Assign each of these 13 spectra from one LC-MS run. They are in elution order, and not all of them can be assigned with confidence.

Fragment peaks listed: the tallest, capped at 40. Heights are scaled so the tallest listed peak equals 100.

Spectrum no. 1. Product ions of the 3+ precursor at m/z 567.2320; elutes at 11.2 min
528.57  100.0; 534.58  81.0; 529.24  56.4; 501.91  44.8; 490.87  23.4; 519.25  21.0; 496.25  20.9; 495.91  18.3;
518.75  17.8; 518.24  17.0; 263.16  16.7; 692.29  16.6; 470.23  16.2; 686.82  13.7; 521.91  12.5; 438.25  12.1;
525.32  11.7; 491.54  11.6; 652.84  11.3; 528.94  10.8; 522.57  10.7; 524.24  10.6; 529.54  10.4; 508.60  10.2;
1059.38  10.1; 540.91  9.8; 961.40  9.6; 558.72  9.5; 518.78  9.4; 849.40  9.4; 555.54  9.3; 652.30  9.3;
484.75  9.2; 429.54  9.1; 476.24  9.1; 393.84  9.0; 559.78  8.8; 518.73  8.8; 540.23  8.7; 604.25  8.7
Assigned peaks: y4^2 at 263.16, y4 at 525.32, y13^3 at 529.54, precursor-98^3 at 534.58, y9-17^2 at 540.23
Likeliest peptide: LS(ph)GEHSESST(ph)PRPR (10%); alternatively LSGEHS(ph)ESST(ph)PRPR (10%); alternatively LS(ph)GEHS(ph)ESSTPRPR (5%); alternatively LSGEHSES(ph)ST(ph)PRPR (5%)
These differ only in where the modification sits.

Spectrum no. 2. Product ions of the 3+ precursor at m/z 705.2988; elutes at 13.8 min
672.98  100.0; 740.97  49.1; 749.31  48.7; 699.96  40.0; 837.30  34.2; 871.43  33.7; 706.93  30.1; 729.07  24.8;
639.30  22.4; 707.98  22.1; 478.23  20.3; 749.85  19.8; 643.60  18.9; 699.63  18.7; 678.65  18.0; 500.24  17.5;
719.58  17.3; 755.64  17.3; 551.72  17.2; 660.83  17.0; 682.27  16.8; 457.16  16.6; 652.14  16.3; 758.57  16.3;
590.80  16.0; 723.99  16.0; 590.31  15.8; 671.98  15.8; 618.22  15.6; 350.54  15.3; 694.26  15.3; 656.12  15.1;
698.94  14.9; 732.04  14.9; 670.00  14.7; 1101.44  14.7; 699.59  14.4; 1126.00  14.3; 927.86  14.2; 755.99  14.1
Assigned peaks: b4 at 457.16, y11-98^2 at 590.31, y11-98^2+i at 590.80, y11^2 at 639.30, precursor-17^3 at 699.63, b7 at 837.30, y8 at 871.43
Likeliest peptide: (pyro)-QEDTENHPKT(ph)PESAPENK (55%); alternatively (pyro)-QEDTENHPKTPES(ph)APENK (5%)
These differ only in where the modification sits.

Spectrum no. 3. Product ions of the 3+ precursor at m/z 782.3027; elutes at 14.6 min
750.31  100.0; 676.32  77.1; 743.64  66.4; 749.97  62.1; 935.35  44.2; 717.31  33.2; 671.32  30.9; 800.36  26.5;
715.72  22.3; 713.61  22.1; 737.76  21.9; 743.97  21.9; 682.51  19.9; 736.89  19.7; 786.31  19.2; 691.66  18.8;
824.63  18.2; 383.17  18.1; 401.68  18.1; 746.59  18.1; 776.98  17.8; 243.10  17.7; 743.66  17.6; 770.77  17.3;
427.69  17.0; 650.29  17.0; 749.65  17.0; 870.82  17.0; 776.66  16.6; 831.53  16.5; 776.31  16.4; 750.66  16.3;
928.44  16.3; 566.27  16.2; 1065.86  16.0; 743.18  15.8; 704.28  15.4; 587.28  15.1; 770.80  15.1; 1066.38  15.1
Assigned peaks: b8-17^2 at 427.69, b6 at 671.32, y6 at 676.32, y13^2 at 737.76, precursor-98^3 at 749.65, b14^2 at 770.77, precursor-18^3 at 776.31, b15-98^2 at 786.31, b7 at 800.36, b16^2 at 870.82, b17^2 at 935.35
Likeliest peptide: EREAANEAGDS(ph)SQDEAEDDVK (50%); alternatively EREAANEAGDSS(ph)QDEAEDDVK (40%)
These differ only in where the modification sits.

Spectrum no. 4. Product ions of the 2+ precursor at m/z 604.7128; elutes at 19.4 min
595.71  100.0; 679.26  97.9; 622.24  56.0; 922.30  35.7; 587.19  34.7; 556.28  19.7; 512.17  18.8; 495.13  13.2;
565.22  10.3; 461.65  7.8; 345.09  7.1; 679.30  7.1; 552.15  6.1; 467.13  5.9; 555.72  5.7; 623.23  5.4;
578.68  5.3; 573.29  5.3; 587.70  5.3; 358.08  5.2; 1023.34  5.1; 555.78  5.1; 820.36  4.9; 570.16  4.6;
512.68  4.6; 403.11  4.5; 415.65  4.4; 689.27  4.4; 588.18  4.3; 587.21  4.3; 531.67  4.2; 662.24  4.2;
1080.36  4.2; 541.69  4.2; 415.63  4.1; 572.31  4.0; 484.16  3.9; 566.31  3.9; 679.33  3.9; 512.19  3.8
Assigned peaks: internal-TY(ph) at 345.09, y6^2 at 461.65, y7^2 at 512.17, precursor-98^2 at 555.72, y3 at 565.22, b5-17 at 570.16, b5 at 587.19, precursor-18^2 at 595.71, y4 at 622.24, y5-17 at 662.24, y5 at 679.26, y6 at 922.30, y7 at 1023.34, y8 at 1080.36
Likeliest peptide: QGTY(ph)GGY(ph)FR (99%)
Mods: phosphorylation on Y4 and phosphorylation on Y7; Theoretical neutral mass: 1207.4101 Da

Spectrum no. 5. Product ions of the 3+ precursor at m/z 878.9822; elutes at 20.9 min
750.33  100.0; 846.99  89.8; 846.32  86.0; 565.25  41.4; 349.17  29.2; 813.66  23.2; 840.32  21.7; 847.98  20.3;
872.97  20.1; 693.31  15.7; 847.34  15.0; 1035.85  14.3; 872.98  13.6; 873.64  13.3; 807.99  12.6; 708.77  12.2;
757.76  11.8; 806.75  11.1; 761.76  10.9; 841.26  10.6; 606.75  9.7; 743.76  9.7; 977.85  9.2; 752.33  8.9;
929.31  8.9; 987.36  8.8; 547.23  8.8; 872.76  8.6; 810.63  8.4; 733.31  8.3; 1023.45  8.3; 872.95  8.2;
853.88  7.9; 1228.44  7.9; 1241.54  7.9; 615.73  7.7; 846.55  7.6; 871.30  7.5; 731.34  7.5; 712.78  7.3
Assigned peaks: y3 at 349.17, y5-18 at 547.23, y5 at 565.25, y6 at 693.31, y13-98^2 at 712.78, y7-17 at 733.31, y7 at 750.33, b13-98^2 at 757.76, y13^2 at 761.76, b13^2 at 806.75, precursor-98^3 at 846.32, precursor-18^3 at 872.97, y9 at 1023.45, b17^2 at 1035.85, b10 at 1228.44
Likeliest peptide: ERDS(ph)ELSDTDS(ph)GC(cam)C(cam)LGQSESDK (40%); alternatively ERDSELS(ph)DTDS(ph)GC(cam)C(cam)LGQSESDK (40%)
These differ only in where the modification sits.

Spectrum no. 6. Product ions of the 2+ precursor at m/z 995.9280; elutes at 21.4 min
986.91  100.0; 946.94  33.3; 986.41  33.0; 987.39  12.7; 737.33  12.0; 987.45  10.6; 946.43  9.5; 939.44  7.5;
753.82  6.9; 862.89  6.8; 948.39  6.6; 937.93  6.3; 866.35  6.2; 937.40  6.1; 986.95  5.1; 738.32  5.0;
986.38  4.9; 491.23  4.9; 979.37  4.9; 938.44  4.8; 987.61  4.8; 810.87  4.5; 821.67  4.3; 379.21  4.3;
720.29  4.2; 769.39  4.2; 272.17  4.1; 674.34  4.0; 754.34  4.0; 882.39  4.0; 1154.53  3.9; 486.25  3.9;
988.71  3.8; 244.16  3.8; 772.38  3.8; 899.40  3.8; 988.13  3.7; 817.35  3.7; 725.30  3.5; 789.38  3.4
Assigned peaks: y6 at 674.34, y12^2 at 725.30, y13^2 at 753.82, b7 at 769.39, y7 at 789.38, y15-17^2 at 866.35, precursor-98^2 at 946.94, precursor-18^2 at 986.91, y9-98 at 987.45
Likeliest peptide: EIQNGNLHES(ph)DSESVPR (90%)
Mods: phosphorylation on S10; Theoretical neutral mass: 1989.8429 Da

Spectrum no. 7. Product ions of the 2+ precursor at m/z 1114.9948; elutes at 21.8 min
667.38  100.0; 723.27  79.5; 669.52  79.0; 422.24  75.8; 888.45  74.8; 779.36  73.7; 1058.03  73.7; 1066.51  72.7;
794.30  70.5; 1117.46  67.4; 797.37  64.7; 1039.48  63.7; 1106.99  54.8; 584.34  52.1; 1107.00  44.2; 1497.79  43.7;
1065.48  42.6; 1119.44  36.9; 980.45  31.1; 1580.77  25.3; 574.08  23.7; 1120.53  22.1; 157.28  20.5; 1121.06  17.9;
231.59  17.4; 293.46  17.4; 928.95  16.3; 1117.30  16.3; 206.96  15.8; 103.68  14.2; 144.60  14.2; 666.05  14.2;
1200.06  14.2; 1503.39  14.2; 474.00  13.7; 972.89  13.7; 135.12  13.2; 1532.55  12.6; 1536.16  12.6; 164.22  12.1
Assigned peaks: y5 at 584.34, y6-98 at 667.38, b7 at 723.27, b8 at 794.30, b9-98 at 797.37, y8 at 980.45
Likeliest peptide: NSSS(ph)PVAATPASVNTT(ph)PDKPK (25%); alternatively NSS(ph)SPVAATPASVNTT(ph)PDKPK (25%); alternatively NS(ph)SSPVAATPASVNTT(ph)PDKPK (20%); alternatively NSSSPVAATPAS(ph)VNTT(ph)PDKPK (5%)
These differ only in where the modification sits.

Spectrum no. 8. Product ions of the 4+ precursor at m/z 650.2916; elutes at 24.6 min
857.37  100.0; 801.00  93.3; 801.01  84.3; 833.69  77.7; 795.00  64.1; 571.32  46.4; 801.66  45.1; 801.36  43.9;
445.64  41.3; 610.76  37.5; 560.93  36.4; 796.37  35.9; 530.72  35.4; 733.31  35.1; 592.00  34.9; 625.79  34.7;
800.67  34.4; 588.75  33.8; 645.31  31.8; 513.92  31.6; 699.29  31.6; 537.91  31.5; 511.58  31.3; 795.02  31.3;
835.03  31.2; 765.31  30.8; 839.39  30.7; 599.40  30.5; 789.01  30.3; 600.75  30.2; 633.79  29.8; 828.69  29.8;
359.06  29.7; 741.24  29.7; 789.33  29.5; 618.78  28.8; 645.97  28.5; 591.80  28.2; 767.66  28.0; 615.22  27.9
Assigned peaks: b13^3 at 511.58, y8-18^2 at 588.75, precursor-98^4 at 625.79, y16^3 at 733.31, y5 at 789.33, y18^3 at 800.67, y18^3+i at 801.01, y19^3 at 833.69, b14-18^2 at 839.39
Likeliest peptide: VVTTNY(ph)KPVANHQYNIEY(ph)ER (40%); alternatively VVTTNYKPVANHQY(ph)NIEY(ph)ER (40%); alternatively VVTTNY(ph)KPVANHQY(ph)NIEYER (10%)
These differ only in where the modification sits.

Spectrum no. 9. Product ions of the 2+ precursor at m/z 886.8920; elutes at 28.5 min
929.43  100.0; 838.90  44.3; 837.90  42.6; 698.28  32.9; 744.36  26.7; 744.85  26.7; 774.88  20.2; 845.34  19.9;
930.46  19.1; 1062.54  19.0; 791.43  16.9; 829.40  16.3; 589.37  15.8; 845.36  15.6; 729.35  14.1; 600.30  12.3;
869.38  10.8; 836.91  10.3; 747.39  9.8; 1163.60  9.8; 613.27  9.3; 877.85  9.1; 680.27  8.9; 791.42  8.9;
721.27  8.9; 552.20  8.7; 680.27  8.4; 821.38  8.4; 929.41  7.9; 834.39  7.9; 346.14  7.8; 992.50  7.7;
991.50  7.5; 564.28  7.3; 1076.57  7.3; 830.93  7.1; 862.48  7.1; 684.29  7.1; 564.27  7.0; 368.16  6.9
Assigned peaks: b5-98 at 368.16, y5 at 589.37, b9-98 at 684.29, y16^2 at 774.88, y7 at 791.43, precursor-98^2 at 837.90, y8 at 862.48, y9 at 991.50, y9+i at 992.50, y10 at 1062.54, y11 at 1163.60
Likeliest peptide: GS(ph)PSGGSTAEASDTLSIR (80%)

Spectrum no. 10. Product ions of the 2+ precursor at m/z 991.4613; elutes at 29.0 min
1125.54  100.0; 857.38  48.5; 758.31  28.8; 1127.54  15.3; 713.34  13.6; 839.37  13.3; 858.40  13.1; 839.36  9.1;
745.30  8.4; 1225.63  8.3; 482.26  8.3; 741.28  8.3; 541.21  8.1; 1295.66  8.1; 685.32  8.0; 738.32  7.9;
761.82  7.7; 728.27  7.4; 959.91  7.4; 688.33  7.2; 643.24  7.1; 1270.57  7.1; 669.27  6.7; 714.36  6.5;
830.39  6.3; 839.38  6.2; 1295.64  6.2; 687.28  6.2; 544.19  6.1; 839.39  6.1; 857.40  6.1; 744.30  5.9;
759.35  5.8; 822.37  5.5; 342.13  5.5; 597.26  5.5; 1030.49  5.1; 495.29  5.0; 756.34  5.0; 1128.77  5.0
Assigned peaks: b4-18 at 541.21, b5-18 at 669.27, b5 at 687.28, y6 at 713.34, b6-17 at 741.28, b6 at 758.31, b7-18 at 839.37, b7 at 857.38, y10 at 1125.54, y12 at 1295.64
Likeliest peptide: TITY(ph)QAVPSEVPNEEPK (90%)
Mods: phosphorylation on Y4; Theoretical neutral mass: 1980.9082 Da

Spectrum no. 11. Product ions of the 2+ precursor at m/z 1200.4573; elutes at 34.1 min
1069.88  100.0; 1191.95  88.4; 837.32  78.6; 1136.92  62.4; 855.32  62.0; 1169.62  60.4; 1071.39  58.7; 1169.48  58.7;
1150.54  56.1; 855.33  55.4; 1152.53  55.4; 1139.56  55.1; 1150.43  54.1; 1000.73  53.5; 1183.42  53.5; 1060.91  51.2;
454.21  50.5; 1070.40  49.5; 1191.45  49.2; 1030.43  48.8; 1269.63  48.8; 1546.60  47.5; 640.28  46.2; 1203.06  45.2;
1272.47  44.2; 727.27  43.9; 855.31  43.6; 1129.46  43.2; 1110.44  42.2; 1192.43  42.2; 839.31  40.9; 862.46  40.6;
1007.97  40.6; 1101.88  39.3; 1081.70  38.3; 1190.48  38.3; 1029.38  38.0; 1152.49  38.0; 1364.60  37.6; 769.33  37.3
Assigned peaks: b7-18 at 837.32, b7 at 855.32, b9 at 1029.38, y17-18^2 at 1060.91, y17^2 at 1069.88, b10-18 at 1110.44, precursor-18^2 at 1191.45, precursor-17^2 at 1191.95, y9 at 1272.47
Likeliest peptide: NFTM(ox)DTESSVY(ph)NFEGEDYR (50%); alternatively NFTM(ox)DTESSVYNFEGEDY(ph)R (10%)
These differ only in where the modification sits.

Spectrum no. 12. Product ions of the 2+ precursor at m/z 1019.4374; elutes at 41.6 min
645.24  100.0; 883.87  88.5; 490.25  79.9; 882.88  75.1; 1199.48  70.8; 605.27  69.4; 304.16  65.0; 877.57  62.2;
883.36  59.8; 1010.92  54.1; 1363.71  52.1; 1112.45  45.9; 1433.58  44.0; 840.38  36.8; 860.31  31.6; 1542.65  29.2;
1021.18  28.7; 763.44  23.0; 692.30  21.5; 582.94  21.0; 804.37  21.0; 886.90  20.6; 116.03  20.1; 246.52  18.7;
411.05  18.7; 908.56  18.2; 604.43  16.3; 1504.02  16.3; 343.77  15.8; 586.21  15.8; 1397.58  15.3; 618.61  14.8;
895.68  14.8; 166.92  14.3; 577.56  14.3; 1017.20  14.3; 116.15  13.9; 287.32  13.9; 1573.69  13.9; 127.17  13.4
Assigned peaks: b5 at 605.27, b6 at 692.30, y16^2 at 882.88, y10 at 1112.45, y11 at 1199.48, y13 at 1433.58
Likeliest peptide: WSPAYSFSSDSPLDSS(ph)PK (55%); alternatively WSPAYSFSSDSPLDS(ph)SPK (20%); alternatively WSPAYSFSSDS(ph)PLDSSPK (10%)
These differ only in where the modification sits.

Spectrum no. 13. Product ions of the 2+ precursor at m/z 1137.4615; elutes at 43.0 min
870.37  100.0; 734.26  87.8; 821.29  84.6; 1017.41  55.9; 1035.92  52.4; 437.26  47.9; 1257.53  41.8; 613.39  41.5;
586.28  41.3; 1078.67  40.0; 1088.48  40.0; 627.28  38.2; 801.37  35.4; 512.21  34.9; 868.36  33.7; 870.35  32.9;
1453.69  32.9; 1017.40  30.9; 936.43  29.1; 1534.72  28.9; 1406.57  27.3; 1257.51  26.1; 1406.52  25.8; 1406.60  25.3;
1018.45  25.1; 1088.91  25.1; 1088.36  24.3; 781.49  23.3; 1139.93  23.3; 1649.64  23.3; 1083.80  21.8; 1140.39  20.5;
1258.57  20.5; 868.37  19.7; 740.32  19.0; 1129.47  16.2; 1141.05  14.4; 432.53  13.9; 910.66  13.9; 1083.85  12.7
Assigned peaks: internal-PYEPV at 586.28, y5 at 734.26, b6 at 740.32, y6 at 821.29, b7 at 868.36, y8 at 1017.41, precursor-98^2 at 1088.48, b10 at 1257.53, y11 at 1406.57, y13 at 1649.64
Likeliest peptide: GFFIC(cam)DQPYEPVSPY(ph)SC(cam)K (85%)
Mods: carbamidomethylation on C5, phosphorylation on Y15 and carbamidomethylation on C17; Theoretical neutral mass: 2272.9210 Da

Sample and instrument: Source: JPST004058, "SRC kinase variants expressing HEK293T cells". The sample material stems from Homo sapiens. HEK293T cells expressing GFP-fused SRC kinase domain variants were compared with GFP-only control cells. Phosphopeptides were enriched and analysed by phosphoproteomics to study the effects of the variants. The sample: strain: HEK293T; material: cell lysate; extract: TiO2 phosphopeptide enrichment. Cleaved with trypsin.